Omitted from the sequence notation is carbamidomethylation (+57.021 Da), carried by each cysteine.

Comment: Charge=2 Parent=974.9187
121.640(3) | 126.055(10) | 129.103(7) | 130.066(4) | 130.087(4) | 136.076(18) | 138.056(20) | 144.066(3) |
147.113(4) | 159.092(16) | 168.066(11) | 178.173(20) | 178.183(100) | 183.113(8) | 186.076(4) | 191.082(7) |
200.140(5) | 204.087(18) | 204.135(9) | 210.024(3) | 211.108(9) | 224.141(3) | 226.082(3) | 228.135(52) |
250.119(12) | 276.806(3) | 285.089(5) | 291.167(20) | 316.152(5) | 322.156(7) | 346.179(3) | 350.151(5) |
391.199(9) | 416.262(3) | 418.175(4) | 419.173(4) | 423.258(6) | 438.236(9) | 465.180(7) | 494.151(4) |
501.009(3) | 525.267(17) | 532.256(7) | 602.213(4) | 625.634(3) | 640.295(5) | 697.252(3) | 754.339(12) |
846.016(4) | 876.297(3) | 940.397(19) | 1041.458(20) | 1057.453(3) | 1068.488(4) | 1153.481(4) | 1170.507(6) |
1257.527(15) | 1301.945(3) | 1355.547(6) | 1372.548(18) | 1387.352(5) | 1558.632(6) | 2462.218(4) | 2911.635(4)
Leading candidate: INYWDSETGENDSFSGK, probability 0.99
Mods: none
Elemental formula: C84H117N21O33
Monoisotopic mass: 1947.8123 Da
Precursor mass error: +5.4 ppm
Matched intensity: 47%
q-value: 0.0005
From protein: WD repeat-containing protein 1 (Wdr1, O88342)
Species: Mus musculus
Precursor neutral mass: 1947.823 Da
Cleavage: one end was not made by the enzyme
Order taken from the database: I1-N2, S6-E7, G9-E10
Peak assignments: 129.103 y1-H2O, 130.087 y1-NH3, 136.076 Imm-Y, 147.113 y1, 159.092 Imm-W, 200.140 a2, 204.135 y2, 211.108 b2-NH3, 228.135 b2, 291.167 y3, 322.156 internal YW-CO, 350.151 internal YW, 391.199 b3, 438.236 y4, 465.180 internal YWD, 525.267 y5, 640.295 y6, 754.339 y7, 940.397 y9, 1041.458 y10, 1257.527 y12, 1372.548 y13, 1558.632 y14

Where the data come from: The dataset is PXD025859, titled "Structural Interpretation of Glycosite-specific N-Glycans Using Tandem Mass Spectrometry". Sample conditions: organism: Mus musculus; material: brain; treatment: fucosidase. Digestion: trypsin. Fragmentation by HCD; spectra measured on Orbitrap Fusion Lumos.